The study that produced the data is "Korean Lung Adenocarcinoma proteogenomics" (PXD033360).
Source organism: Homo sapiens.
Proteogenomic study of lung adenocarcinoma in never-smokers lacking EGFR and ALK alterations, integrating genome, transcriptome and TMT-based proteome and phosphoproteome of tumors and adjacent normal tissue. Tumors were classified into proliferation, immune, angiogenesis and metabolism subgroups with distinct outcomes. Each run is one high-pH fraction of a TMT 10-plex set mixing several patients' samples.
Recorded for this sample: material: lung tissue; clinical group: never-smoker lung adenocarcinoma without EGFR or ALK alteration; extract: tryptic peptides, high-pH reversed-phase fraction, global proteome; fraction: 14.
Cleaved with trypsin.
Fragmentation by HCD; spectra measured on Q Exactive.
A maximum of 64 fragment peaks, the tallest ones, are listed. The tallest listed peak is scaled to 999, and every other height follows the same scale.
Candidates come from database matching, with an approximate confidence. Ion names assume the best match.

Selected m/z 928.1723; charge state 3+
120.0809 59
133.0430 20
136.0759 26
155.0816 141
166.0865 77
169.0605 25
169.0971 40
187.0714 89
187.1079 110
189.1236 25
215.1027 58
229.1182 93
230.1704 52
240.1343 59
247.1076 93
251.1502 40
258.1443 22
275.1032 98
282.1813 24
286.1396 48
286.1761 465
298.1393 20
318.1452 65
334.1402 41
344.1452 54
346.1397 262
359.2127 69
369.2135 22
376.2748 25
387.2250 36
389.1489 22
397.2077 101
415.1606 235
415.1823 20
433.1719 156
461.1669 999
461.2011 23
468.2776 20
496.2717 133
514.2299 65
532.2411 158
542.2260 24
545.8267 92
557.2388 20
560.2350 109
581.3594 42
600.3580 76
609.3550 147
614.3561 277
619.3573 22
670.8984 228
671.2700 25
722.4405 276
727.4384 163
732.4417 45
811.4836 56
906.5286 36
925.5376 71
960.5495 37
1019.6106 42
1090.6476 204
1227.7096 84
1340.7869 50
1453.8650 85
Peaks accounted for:
189.1236,y2
286.1761,y3
387.2250,y4
359.2127,b1
496.2717,b2
609.3550,b3
722.4405,b4
906.5286,b6
1019.6106,b7
1090.6476,b8
545.8267,b8 2+
1227.7096,b9
614.3561,b9 2+
1340.7869,b10
670.8984,b10 2+
1453.8650,b11
727.4384,b11 2+
811.4836,b13 2+
925.5376,b15 2+
369.2135,y4-H2O
468.2776,a2
581.3594,a3
155.0816,int(PG)
169.0605,int(EG-H2O)
169.0971,int(PA)
187.0714,int(EG)
229.1182,int(LD)
251.1502,int(HI)
282.1813,int(LPA)
286.1396,int(STP)
389.1489,int(LDC(+57.02))
397.2077,int(PALD)
557.2388,int(PALDC(+57.02))
619.3573,int(PSLAHL)
133.0430,immonium C(cam)
230.1704,cleaved tag
Ranked matches: {"(+229.16)-EHILPSLAHLLPALDC(+57.02)LEGSTPGL": "99%"}
Modified residues: a TMT 6/10/11-plex tag on the N-terminus and carbamidomethylation on C16
Elemental formula: C122[13C]4H205N30[15N]O37S
Monoisotopic mass: 2781.4938 Da
Mass error: +0.5 ppm
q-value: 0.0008
Taxon: Homo sapiens
Residues whose order the peaks leave open: P5-S6, P12-A13, L14-D15, C16-S20, G23-L24